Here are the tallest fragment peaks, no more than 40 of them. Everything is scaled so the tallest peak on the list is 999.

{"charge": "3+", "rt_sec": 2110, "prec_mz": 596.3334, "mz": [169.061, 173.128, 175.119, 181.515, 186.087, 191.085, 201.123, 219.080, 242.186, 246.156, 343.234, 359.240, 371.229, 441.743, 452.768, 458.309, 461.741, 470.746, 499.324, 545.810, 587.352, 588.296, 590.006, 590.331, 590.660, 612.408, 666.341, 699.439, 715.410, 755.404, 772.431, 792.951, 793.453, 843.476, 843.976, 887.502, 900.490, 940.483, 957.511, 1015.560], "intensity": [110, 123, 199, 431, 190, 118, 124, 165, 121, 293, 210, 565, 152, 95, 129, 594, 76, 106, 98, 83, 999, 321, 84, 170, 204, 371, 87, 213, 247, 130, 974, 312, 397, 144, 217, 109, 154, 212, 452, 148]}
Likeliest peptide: IKTLGVSMGQGQEVIAR
Certainty: high, 99%
PTMs: none
Chemical formula: C76H135N23O24S
Calculated mass: 1785.9771 Da
Error: +0.7 ppm
Explained intensity: 77%
Backbone bonds with an ion: 14 of 16
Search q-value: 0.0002
Precursor neutral mass: 1785.978 Da
Order not fixed by the main ion series: I1-K2, G5-V6
What each peak is: 175.119: y1, 246.156: y2, 359.240: y3, 458.309: y4, 587.352: y5, 715.410: y6, 772.431: y7, 900.490: y8, 957.511: y9, 588.296: y11++, 666.341: y13++, 242.186: b2, 343.234: b3, 612.408: b6, 699.439: b7, 887.502: b9, 1015.560: b10, 755.404: y7-NH3, 441.743: y8-H2O++, 940.483: y9-NH3, 470.746: y9-NH3++, 590.331: precursor-H2O+++, 590.660: precursor-NH3+++, 186.087: internal GQ, 191.085: internal SM-CO, 219.080: internal SM, 371.229: internal TLGV

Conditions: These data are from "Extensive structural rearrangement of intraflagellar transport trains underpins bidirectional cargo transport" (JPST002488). Sample: Chlamydomonas reinhardtii. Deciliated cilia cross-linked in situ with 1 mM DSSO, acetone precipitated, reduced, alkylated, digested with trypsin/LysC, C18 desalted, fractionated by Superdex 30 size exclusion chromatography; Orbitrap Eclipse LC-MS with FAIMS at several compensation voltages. Sample details: strain: CC-4422 (dhc1b-3, mt+); genotype: dhc1b-3 temperature-sensitive dynein-2 heavy chain mutant; material: cilia; treatment: 34 °C for 10 hours, in situ DSSO cross-linking; medium: Tris-acetate-phosphate (TAP); extract: DSSO cross-linked peptides, size exclusion chromatography fraction; fraction: SEC C4. enzyme=trypsin. Which instrument? Orbitrap Eclipse.